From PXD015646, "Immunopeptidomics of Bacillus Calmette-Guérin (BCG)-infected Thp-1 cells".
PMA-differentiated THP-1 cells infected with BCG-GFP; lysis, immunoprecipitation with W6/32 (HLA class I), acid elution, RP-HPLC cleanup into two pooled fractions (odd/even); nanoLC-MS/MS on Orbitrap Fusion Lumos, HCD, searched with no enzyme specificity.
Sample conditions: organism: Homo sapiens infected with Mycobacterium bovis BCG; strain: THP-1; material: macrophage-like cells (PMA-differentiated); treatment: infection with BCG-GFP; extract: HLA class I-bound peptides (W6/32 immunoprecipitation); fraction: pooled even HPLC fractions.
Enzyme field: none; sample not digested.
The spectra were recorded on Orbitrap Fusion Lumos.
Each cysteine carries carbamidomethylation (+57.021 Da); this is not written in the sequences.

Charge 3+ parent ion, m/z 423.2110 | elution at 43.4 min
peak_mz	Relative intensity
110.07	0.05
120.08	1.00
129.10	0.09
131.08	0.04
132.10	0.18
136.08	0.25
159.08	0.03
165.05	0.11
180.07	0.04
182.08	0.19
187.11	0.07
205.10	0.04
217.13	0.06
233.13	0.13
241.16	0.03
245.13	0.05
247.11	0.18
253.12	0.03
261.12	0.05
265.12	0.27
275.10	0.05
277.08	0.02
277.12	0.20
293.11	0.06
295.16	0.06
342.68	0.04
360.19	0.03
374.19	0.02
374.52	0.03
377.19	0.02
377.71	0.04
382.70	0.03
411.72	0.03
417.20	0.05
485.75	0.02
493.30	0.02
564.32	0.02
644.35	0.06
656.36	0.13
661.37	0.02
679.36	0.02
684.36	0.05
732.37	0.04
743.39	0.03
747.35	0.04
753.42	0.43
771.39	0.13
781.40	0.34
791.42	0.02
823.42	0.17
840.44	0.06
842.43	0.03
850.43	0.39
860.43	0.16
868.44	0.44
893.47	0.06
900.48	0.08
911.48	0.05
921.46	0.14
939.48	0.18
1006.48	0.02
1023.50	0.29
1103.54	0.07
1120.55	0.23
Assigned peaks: 120.08 -> Imm-F; 781.40 -> internal PYLRNH; 1023.50 -> y8+; 136.08 -> Imm-Y; 1120.55 -> y9+; 182.08 -> y1+; 860.43 -> y7+; 644.35 -> internal PYLRN; 217.13 -> a2+; 110.07 -> Imm-H; 245.13 -> b2+; 417.20 -> prec-H2O+++; 747.35 -> y6+; 253.12 -> y2+; 842.43 -> y7-H2O+; 791.42 -> b6+; 374.19 -> y9+++
Peptide call: FPYLRNHSAY, firm
Monoisotopic mass: 1266.6146 Da; Error: -2.7 ppm; Observed mass: 1266.611 Da; Order taken from the database: R5-N6, H7-S8